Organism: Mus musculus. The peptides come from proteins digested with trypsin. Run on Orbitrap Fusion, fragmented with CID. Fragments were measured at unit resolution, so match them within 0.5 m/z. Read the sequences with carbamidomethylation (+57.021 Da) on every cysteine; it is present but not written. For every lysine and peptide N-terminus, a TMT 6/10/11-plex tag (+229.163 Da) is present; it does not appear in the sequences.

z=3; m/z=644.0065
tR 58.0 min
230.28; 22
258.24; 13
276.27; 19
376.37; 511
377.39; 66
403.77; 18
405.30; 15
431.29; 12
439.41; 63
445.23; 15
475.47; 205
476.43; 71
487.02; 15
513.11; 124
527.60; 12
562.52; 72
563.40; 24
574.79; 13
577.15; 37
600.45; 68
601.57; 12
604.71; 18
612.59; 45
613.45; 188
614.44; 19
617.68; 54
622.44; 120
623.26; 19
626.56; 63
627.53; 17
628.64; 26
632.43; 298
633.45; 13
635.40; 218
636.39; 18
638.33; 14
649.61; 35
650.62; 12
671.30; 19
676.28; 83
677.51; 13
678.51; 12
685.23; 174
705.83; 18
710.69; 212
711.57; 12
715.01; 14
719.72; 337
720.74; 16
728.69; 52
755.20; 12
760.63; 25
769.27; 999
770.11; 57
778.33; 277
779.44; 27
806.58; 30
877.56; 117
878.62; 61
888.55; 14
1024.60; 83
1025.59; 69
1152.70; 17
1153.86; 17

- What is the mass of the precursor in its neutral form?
  Result 1928.998 Da; calc: (m/z − 1.00728) × 3.

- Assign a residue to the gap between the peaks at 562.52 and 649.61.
  Observed difference: 87.09. Matching residue: serine (S). Residue mass: 87.03.

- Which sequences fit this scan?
  SMTQEAFQESSVK (prob. 99%)

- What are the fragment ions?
  y1 (376.37); y1 isotope (377.39); b6++ (439.41); y2 (475.47); y2 isotope (476.43); b7++ (513.11); y3 (562.52); y3 isotope (563.40); b8++ (577.15); b9-H2O++ or y4-NH3 (632.43); y4 (649.61); y4 isotope (650.62); b10-H2O++ or b10-NH3++ (676.28); b10++ (685.23); b11-H2O++ (719.72); b11++ (728.69); y5-H2O (760.63); b12-H2O++ (769.27); b12++ (778.33); b5 (806.58); b6 (877.56); b6 isotope (878.62); b7 (1024.60); b7 isotope (1025.59)

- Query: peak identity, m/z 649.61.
  It is y4 at m/z 649.61: the last 4 residues (SSVK), charge 1+.